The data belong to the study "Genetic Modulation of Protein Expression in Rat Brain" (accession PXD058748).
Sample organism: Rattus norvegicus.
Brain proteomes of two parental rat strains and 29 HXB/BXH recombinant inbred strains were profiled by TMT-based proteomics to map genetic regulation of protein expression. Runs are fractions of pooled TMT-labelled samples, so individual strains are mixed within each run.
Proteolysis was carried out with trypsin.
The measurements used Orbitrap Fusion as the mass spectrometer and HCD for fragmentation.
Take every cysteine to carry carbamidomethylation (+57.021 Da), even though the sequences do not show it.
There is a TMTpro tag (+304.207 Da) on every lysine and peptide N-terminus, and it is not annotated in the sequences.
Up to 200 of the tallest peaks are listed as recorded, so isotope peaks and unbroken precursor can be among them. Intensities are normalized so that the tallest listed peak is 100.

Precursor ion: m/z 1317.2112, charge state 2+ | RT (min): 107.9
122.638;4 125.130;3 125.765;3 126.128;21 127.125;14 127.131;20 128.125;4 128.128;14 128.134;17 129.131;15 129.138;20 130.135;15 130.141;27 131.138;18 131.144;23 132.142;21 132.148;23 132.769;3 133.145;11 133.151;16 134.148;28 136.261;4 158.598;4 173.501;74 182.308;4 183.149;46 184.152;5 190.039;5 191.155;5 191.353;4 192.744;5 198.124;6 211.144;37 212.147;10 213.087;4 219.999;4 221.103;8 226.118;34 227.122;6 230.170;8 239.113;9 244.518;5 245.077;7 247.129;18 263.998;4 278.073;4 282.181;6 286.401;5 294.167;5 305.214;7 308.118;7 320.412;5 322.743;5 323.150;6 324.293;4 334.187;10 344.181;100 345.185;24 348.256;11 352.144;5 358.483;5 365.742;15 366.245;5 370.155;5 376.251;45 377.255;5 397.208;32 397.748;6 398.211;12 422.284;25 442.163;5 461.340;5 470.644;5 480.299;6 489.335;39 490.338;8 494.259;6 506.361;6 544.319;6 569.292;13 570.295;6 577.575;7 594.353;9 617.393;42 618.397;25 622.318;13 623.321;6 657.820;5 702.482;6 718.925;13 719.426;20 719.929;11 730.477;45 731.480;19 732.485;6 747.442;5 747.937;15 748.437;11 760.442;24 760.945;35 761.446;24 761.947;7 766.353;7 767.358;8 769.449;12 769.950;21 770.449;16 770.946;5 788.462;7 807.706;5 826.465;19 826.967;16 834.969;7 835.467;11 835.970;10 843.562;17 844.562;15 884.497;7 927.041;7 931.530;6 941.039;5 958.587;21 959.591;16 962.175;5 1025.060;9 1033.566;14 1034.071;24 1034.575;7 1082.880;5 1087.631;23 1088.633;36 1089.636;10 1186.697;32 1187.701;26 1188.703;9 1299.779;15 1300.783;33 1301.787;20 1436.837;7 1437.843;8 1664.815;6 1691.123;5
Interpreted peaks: 247.13 (y2), 344.18 (y3), 569.29 (y5), 376.25 (b1), 489.34 (b2), 617.39 (b3), 730.48 (b4), 843.56 (b5), 958.59 (b6), 1087.63 (b7), 1186.70 (b8), 1299.78 (b9), 1436.84 (b10), 718.93 (b10²⁺), 769.45 (b11²⁺), 834.97 (b12²⁺), 760.44 (b11-H2O²⁺), 931.53 (b14-NH3²⁺), 348.26 (a1), 461.34 (a2), 702.48 (a4), 183.15 (internal PI-CO), 198.12 (internal PQ-CO), 211.14 (internal PI), 213.09 (internal DP), 221.10 (internal HT-H2O), 226.12 (internal PQ), 239.11 (internal HT), 245.08 (internal DE), 282.18 (internal PIA), 352.14 (internal HTM-H2O), 370.16 (internal HTM), 397.21 (internal PIAD), 494.26 (internal PIADP), 622.32 (internal PIADPQ), 305.21 (intact tag), 126.13 (reporter ion), 127.13 (reporter ion), 127.13 (reporter ion), 128.13 (reporter ion), 128.13 (reporter ion), 128.13 (reporter ion), 129.13 (reporter ion), 129.14 (reporter ion), 130.14 (reporter ion), 130.14 (reporter ion), 131.14 (reporter ion), 131.14 (reporter ion), 132.14 (reporter ion), 132.15 (reporter ion), 133.15 (reporter ion), 133.15 (reporter ion), 134.15 (reporter ion), 184.15 (internal PI-CO isotope), 212.15 (internal PI isotope), 227.12 (internal PQ isotope), 345.19 (y3 isotope), 377.26 (b1 isotope), 398.21 (internal PIAD isotope), 490.34 (b2 isotope), 570.30 (y5 isotope), 618.40 (b3 isotope), 623.32 (internal PIADPQ isotope), 719.43 (b10²⁺ isotope), 719.93 (b10²⁺ 2nd isotope), 731.48 (b4 isotope), 732.49 (b4 2nd isotope), 760.95 (b11-H2O²⁺ isotope), 761.45 (b11-H2O²⁺ 2nd isotope), 761.95 (b11-H2O²⁺ 3rd isotope), 769.95 (b11²⁺ isotope), 770.45 (b11²⁺ 2nd isotope), 770.95 (b11²⁺ 3rd isotope), 835.47 (b12²⁺ isotope), 835.97 (b12²⁺ 2nd isotope), 844.56 (b5 isotope), 959.59 (b6 isotope), 1187.70 (b8 isotope), 1188.70 (b8 2nd isotope), 1437.84 (b10 isotope)
Candidate sequences:
#1 ALQLLDEVLHTMPIADPQPLD, probability 99%
Modified residues: only the fixed ones
Molecular formula: C112[13C]7H194N26[15N]2O36S
Matched intensity: 71%
Bond coverage: 15 of 20
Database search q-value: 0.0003
From protein: Mothers against decapentaplegic homolog 4 (Smad4, O70437)
Residues: 532-552
Observed mass: 2632.408 Da